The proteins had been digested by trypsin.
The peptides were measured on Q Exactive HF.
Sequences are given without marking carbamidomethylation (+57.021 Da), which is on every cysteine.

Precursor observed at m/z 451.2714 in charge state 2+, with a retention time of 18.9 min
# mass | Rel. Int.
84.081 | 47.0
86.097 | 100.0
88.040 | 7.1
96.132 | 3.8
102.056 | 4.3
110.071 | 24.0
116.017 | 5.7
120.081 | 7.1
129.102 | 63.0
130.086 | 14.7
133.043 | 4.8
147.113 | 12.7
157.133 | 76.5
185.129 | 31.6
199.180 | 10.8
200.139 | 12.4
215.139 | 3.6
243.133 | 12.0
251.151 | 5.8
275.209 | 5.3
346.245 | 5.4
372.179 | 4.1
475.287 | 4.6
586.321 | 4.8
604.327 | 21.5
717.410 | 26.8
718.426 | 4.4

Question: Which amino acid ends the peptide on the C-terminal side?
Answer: K, that is, lysine.

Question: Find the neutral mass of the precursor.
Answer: The neutral mass is 900.528 Da, from (m/z − 1.00728) × 2.

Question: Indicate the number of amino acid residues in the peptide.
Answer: 8 amino acid residues.

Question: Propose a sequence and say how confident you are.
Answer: ALIEEAKK (0.99)

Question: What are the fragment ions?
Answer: 84.081 imm. K-NH3, 86.097 imm. L/I, 102.056 imm. E, 129.102 y1-H2O, 130.086 y1-NH3, 147.113 y1, 157.133 a2, 185.129 b2, 200.139 internal AK, 215.139 internal IE-CO, 243.133 internal IE, 275.209 y2, 346.245 y3, 372.179 internal IEE, 475.287 y4, 586.321 y5-H2O, 604.327 y5, 717.410 y6

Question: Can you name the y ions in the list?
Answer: y1, y2, y3, y4, y5 and y6.

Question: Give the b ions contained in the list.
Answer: b2.

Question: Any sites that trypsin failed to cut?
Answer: Uncut after K7; total 1.

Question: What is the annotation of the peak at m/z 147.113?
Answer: It is y1 at m/z 147.113: the last residue (K), charge 1+.